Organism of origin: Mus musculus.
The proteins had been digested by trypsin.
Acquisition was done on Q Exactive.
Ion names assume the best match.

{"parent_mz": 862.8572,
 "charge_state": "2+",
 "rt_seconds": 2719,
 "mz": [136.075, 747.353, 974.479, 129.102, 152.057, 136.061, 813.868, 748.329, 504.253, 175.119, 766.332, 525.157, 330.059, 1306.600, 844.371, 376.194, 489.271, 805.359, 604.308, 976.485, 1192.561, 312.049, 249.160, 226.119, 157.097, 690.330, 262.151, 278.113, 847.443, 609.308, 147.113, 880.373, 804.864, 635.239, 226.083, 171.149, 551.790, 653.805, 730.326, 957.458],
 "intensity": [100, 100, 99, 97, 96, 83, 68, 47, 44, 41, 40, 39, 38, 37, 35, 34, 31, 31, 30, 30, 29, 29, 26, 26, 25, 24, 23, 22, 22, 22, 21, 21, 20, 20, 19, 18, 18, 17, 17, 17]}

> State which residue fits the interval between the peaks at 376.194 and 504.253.
Measured gap 128.059 versus residue mass 128.059: a match to glutamine (Q).

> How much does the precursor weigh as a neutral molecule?
1723.700 Da, the result of (m/z minus 1.00728) times 2.

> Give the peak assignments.
175.119 → y_1 +R
262.151 → y_2 +S
376.194 → y_3 +N
504.253 → y_4 +Q
690.330 → y_5 +W
747.353 → y_6 +G
974.479 → y_8 +LN
551.790 → y_9²⁺ +K
609.308 → y_10²⁺ +D
226.083 → b_2 +[-17.0265]-QN
730.326 → y_6-NH3
844.371 → y_7-NH3
957.458 → y_8-NH3
525.157 → b_5-H3PO4
766.332 → b_7-H3PO4
880.373 → b_8-H3PO4
813.868 → p-H3PO4²⁺

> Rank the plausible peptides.
[-17.0265]-QNS[+79.9663]DDKLNGWQNSR (0.99)

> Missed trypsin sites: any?
After K6; 1 in total.

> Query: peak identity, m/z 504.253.
The peak at m/z 504.253 is the ion y_4, which here means the last 4 residues (QNSR), charge 1+.

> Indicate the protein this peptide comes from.
Protein Smaug homolog 1 (Samd4a, Q8CBY1), residues 181 to 194 (not unique: other genes encoding it, 1).